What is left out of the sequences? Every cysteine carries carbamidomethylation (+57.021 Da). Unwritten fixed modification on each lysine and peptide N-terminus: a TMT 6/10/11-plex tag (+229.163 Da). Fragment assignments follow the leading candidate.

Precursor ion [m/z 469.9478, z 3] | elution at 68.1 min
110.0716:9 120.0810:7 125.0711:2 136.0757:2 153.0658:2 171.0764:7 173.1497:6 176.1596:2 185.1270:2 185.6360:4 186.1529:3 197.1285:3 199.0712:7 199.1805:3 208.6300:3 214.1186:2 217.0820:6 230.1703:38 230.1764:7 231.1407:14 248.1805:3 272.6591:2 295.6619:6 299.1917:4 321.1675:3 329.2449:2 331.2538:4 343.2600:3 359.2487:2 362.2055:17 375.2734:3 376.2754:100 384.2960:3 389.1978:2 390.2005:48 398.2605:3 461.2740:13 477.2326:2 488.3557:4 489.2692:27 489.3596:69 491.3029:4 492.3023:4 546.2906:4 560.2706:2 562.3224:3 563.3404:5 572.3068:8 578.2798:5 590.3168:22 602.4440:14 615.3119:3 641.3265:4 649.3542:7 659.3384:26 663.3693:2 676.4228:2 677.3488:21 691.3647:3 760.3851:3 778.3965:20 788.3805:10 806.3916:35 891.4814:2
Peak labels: 376.2754 = y1 | 489.3596 = y2 | 602.4440 = y3 | 390.2005 = b1 | 489.2692 = b2 | 590.3168 = b3 | 677.3488 = b4 | 806.3916 = b5 | 359.2487 = y1-NH3 | 572.3068 = b3-H2O | 659.3384 = b4-H2O | 788.3805 = b5-H2O | 362.2055 = a1 | 461.2740 = a2 | 562.3224 = a3 | 649.3542 = a4 | 778.3965 = a5 | 199.0712 = int SE-H2O | 217.0820 = int SE | 230.1703 = tag ion
Possible sequences:
1. CVTSELLK (99%)
Chemical formula: C56[13C]8H112N12[15N]2O18S; Cleavages seen: 7 of 7; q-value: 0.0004; From protein: Eukaryotic translation initiation factor 3 subunit G (EIF3G, O75821); Position in protein: 25-32; Organism: Homo sapiens; Observed mass: 1406.822 Da; Order not shown by the fragments: none

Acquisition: The biological source of the sample is Homo sapiens. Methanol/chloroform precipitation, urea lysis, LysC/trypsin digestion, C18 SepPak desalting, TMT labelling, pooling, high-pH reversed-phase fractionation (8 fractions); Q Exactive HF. Conditions of this sample: run type: fraction series; material: cells; fraction: 5. The protein sample was treated with trypsin for digestion. The mass spectrometer used was Q Exactive HF, with HCD as the fragmentation method.